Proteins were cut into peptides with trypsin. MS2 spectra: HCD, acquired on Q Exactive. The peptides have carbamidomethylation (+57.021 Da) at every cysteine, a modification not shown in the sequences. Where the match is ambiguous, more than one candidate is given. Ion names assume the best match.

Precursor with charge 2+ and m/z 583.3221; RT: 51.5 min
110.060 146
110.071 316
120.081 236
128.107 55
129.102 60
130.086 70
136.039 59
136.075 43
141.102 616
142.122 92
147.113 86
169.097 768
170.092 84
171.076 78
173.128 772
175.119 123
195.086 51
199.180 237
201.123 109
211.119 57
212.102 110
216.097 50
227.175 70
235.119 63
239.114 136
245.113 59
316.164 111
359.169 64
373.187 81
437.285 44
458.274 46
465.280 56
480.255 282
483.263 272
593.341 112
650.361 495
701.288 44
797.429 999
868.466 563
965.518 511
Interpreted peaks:
  120.081 immonium F
  141.102 int(PA-CO)
  169.097 int(PA)
  173.128 a2
  175.119 y1
  201.123 b2
  316.164 int(PAF)
  373.187 int(PAFG)
  480.255 y4
  483.263 y9++
  593.341 y5
  650.361 y6
  797.429 y7
  868.466 y8
  965.518 y9
Candidates, best first: {"SIPAFGLGTFR": "99%"}
Elemental formula: C55H84N14O14 | Monoisotopic mass: 1164.6291 Da | Matched intensity: 74% | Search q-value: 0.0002